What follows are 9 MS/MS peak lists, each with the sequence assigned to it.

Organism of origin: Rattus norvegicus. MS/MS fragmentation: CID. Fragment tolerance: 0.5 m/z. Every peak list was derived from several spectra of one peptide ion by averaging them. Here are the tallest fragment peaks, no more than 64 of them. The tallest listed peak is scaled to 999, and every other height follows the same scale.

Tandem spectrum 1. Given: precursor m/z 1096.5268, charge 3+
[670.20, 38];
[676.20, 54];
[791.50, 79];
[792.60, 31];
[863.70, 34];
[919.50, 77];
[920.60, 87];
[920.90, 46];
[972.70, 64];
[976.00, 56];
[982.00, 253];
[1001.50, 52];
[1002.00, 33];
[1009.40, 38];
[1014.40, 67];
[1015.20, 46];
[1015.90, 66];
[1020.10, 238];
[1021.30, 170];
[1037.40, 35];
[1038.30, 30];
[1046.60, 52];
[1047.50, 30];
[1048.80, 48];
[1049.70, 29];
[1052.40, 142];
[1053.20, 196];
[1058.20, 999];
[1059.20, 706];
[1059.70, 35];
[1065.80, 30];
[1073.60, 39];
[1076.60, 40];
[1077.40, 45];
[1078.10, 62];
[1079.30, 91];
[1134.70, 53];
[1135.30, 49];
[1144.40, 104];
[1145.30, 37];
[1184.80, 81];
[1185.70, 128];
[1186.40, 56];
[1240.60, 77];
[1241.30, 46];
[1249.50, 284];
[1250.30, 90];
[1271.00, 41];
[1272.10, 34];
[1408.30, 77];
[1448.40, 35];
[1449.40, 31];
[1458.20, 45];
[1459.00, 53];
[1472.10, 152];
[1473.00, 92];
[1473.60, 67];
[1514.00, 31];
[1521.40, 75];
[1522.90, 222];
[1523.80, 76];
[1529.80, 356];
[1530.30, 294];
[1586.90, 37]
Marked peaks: 791.50 y7 | 1001.50 y9 +PL | 1529.80 y27^2+ | 1020.10 y27^3+ | 919.50 b8 | 920.60 b16^2+ | 1144.40 b20^2+ | 1249.50 b22^2+ +PL | 1458.20 b26^2+ | 1522.90 b27^2+ +E | 1586.90 b28^2+ +Q | 1058.20 b28^3+ | 1472.10 y26-18^2+ | 982.00 y26-18^3+ | 792.60 y7 isotope
Plausible peptides:
1. TKPFSWGDGNHTLFHNPHVNPLPTGYEQP - probable, 90%

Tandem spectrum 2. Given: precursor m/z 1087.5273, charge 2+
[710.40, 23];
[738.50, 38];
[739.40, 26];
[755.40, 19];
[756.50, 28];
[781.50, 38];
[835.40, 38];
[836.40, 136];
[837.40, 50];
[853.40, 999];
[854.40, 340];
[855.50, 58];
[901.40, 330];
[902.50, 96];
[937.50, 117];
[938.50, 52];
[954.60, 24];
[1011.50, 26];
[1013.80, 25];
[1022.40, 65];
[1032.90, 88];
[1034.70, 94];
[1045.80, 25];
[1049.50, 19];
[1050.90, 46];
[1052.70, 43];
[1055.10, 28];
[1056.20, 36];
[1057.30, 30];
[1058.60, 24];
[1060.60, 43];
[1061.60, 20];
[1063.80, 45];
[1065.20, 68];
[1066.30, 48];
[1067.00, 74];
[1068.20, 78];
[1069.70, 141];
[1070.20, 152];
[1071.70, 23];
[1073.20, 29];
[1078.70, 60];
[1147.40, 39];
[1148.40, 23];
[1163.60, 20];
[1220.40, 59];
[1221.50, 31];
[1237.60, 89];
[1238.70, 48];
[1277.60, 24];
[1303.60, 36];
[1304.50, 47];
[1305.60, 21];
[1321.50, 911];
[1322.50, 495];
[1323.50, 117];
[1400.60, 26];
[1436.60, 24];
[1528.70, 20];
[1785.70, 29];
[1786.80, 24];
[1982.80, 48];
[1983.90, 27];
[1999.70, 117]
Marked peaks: 1163.60 y9 | 1321.50 y11 +TG | 1436.60 y12 +D | 738.50 b8 | 853.40 b9 +D | 954.60 b10 +T | 1011.50 b11 +G | 1237.60 b13 +PE | 1400.60 b14 +Y | 1528.70 b15 +Q | 1785.70 b17 +QE | 1999.70 b19 +VD | 1049.50 y8-17 | 1303.60 y11-18 | 1304.50 y11-17 | 835.40 b9-18 | 836.40 b9-17 | 1982.80 b19-17 | 710.40 a8 | 937.50 y7 or b10-17 | 837.40 b9-17 isotope | 854.40 b9 isotope | 1238.70 b13 isotope | 1305.60 y11-17 isotope | 1322.50 y11 isotope | 1786.80 b17 isotope | 1983.90 b19-17 isotope
Plausible peptides:
1. RLASGGPVDTGPEYQQEVDR - secure, 99%

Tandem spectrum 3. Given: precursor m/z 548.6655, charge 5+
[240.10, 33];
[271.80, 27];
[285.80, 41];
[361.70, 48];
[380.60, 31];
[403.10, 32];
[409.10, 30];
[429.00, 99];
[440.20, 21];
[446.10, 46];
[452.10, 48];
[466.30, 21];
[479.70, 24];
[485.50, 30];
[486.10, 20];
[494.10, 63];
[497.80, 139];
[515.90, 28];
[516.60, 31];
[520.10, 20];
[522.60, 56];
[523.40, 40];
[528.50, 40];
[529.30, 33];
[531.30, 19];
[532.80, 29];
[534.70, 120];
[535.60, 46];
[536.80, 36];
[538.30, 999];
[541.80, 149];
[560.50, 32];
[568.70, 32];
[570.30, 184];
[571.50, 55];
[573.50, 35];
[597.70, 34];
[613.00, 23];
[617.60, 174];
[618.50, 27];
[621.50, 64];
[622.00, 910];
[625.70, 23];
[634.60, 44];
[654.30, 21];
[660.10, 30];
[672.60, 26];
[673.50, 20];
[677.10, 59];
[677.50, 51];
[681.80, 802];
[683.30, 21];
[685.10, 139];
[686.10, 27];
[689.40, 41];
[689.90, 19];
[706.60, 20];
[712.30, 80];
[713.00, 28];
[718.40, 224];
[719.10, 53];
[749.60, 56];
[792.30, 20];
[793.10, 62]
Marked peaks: 466.30 y4 | 429.00 y7^2+ +FSR | 541.80 y9^2+ +PE | 685.10 y12^2+ +TQG | 617.60 y16^3+ | 718.40 y19^3+ +SSQ | 622.00 b11^2+ | 534.70 b14^3+ +ETQ | 570.30 b5-18 or y10^2+
Plausible peptides:
1. QQPPHSSQQHSETQGPEFSRPPPR - secure, 99%

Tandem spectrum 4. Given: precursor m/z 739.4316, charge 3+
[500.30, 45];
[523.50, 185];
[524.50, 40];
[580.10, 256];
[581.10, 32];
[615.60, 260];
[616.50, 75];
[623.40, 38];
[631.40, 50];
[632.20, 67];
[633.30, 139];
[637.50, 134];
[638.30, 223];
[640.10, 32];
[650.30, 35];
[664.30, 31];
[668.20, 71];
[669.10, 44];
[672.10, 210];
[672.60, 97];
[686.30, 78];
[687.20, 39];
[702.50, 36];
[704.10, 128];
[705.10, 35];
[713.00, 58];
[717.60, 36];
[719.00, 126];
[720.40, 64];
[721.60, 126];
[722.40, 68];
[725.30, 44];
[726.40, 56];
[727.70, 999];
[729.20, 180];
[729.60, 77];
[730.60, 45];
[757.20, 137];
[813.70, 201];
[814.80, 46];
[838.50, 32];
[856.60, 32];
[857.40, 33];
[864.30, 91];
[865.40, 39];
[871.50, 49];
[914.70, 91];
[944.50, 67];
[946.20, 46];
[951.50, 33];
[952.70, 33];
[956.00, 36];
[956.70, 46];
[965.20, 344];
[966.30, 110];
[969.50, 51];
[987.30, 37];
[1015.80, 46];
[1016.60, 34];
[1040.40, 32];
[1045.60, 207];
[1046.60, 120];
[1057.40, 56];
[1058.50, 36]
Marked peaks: 500.30 y4 | 637.50 y5 +H | 1045.60 y9 | 523.50 y9^2+ | 580.10 y10^2+ +I | 615.60 y11^2+ +A | 672.10 y12^2+ +L | 757.20 y14^2+ +GL | 813.70 y15^2+ +L | 864.30 y16^2+ +T | 914.70 y17^2+ +T | 965.20 y18^2+ +T | 1046.60 y9 isotope
Plausible peptides:
1. WTTTTLGLLAIPVIVHPIDR - secure, 99%

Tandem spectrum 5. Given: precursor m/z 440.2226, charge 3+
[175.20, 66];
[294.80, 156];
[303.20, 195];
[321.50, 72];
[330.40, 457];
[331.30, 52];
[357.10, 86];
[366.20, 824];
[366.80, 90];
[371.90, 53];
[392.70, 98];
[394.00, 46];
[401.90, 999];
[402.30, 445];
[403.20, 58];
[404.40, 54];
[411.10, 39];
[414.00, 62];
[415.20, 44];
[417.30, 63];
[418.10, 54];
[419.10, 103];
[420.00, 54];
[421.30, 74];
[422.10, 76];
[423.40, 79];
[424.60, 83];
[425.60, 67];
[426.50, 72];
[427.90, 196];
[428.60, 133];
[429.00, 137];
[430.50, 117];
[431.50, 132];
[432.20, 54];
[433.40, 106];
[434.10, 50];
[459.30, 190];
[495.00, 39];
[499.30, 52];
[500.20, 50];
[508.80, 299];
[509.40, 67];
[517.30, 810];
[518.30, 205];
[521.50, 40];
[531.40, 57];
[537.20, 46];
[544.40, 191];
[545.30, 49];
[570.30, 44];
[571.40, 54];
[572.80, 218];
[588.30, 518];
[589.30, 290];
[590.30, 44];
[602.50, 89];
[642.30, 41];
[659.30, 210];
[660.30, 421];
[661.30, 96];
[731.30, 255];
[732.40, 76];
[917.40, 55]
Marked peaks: 175.20 y1 +R | 303.20 y2 +Q | 402.30 y3 +V | 517.30 y4 +D | 588.30 y5 +A | 294.80 y5^2+ | 659.30 y6 +A | 330.40 y6^2+ | 660.30 b6 | 731.30 b7 +A | 401.90 b8^2+ +A | 917.40 b9 +D | 459.30 b9^2+ | 508.80 b10^2+ +V | 499.30 y4-18 | 570.30 y5-18 | 572.80 b11^2+ or y11-18^2+ | 403.20 y3 isotope | 661.30 b6 isotope | 732.40 b7 isotope
Plausible peptides:
1. RMTEAAAADVQR - secure, 99%

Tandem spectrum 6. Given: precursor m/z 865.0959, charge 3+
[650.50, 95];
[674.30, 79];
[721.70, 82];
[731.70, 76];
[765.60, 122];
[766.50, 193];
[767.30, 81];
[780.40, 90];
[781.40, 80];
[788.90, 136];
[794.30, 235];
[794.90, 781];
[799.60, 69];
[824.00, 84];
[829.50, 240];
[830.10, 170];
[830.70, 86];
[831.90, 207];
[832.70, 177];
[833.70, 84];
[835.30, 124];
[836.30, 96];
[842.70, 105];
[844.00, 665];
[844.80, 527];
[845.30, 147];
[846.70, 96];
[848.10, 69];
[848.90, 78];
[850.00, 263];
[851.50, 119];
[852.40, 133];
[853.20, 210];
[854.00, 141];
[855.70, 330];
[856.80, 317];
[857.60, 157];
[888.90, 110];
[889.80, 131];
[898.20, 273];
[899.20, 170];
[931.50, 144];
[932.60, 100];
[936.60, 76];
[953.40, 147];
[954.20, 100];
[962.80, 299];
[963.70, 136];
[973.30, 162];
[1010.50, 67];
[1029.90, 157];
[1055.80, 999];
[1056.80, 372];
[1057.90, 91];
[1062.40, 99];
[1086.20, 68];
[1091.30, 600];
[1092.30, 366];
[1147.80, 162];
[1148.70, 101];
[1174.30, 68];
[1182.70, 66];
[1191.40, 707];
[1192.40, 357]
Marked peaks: 931.50 y7 | 1062.40 y8 +M | 829.50 y13^2+ | 898.20 y14^2+ +H | 1055.80 y16^2+ +WE | 1091.30 y17^2+ +A | 1147.80 y18^2+ +L | 1191.40 y19^2+ +S | 799.60 b7 | 936.60 b8 +H | 831.90 b14^2+ | 932.60 y7 isotope
Plausible peptides:
1. VLSLAWEHPFLTHMFC[Carbamidomethyl]TFQTK - secure, 99%

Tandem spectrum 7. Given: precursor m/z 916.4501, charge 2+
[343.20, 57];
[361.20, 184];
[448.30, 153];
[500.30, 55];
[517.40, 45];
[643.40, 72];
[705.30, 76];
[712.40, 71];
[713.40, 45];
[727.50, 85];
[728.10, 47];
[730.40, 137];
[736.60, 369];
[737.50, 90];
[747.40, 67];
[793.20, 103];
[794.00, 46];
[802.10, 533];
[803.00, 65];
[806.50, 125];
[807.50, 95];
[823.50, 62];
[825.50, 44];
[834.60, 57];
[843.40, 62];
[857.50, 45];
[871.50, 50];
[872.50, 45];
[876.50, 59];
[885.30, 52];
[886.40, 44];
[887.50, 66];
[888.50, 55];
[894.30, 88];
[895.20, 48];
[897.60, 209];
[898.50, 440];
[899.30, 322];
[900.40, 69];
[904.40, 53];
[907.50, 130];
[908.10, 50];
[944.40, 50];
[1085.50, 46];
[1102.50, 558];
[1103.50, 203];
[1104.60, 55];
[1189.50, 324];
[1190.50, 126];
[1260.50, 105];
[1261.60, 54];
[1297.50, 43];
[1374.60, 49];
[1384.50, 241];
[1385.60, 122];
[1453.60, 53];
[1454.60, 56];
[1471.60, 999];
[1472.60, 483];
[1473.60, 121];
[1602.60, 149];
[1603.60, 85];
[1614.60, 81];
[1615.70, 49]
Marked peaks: 448.30 y4 | 747.40 y7 +LAD | 876.50 y8 +E | 1102.50 y10 +PE | 1189.50 y11 +S | 1260.50 y12 +A | 1374.60 y13 +N | 1471.60 y14 +P | 736.60 y14^2+ | 1602.60 y15 +M | 802.10 y15^2+ | 361.20 b3 +TKM | 643.40 b6 +PNA | 730.40 b7 +S | 1384.50 b13 | 1614.60 b15 +MV | 1453.60 y14-18 | 1454.60 y14-17 | 727.50 y14-18^2+ | 343.20 b3-18 | 712.40 b7-18 | 907.50 precursor-18^2+ | 1103.50 y10 isotope | 1190.50 y11 isotope | 1261.60 y12 isotope | 1385.60 b13 isotope | 1472.60 y14 isotope | 1603.60 y15 isotope | 1615.70 b15 isotope
Plausible peptides:
1. TKMPNASPEELADMVAK - secure, 99%

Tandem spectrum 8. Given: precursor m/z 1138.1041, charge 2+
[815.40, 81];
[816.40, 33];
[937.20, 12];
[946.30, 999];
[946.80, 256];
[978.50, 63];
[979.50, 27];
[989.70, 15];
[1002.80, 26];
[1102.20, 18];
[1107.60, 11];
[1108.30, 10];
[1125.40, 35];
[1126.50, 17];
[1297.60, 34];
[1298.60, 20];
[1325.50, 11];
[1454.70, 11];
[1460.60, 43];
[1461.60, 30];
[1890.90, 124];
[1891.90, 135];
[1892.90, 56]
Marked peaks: 815.40 y7 | 978.50 y8 +Y | 1125.40 y9 +F | 1890.90 y16 | 946.30 y16^2+ | 1002.80 y17^2+ +I | 1297.60 b12 | 1460.60 b13 +Y | 816.40 y7 isotope | 979.50 y8 isotope | 1126.50 y9 isotope | 1298.60 b12 isotope | 1461.60 b13 isotope | 1891.90 y16 isotope
Plausible peptides:
1. SALIPPLEETVFYPSPYPVR - probable, 90%

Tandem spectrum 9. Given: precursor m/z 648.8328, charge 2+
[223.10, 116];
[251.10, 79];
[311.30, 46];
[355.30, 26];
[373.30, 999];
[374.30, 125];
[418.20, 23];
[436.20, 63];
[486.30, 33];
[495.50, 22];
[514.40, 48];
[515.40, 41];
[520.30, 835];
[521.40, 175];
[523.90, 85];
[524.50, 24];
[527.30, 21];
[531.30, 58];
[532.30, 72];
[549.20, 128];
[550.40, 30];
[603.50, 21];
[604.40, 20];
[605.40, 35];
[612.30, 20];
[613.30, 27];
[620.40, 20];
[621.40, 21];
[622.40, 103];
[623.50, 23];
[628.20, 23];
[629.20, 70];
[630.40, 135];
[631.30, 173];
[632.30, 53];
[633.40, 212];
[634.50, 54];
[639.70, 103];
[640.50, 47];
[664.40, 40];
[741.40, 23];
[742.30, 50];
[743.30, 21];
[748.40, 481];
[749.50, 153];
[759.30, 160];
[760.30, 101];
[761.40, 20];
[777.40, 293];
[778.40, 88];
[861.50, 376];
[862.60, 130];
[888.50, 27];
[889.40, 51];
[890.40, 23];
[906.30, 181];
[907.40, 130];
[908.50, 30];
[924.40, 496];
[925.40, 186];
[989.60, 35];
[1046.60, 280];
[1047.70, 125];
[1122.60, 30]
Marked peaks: 373.30 y3 +PTR | 520.30 y4 +F | 633.40 y5 +L | 748.40 y6 +D | 861.50 y7 +L | 989.60 y8 +Q | 1046.60 y9 +G | 523.90 y9^2+ | 605.40 y10^2+ +Y | 251.10 b2 +SY | 436.20 b4 +GQ | 549.20 b5 +L | 664.40 b6 +D | 777.40 b7 +L | 924.40 b8 +F | 1122.60 b10 +PT | 355.30 y3-18 | 418.20 b4-18 | 531.30 b5-18 | 532.30 b5-17 | 759.30 b7-18 | 223.10 a2 | 639.70 precursor-18^2+ | 374.30 y3 isotope | 521.40 y4 isotope | 634.50 y5 isotope | 749.50 y6 isotope | 760.30 b7-18 isotope | 778.40 b7 isotope | 862.60 y7 isotope | 925.40 b8 isotope | 1047.70 y9 isotope
Plausible peptides:
1. SYGQLDLFPTR - secure, 99%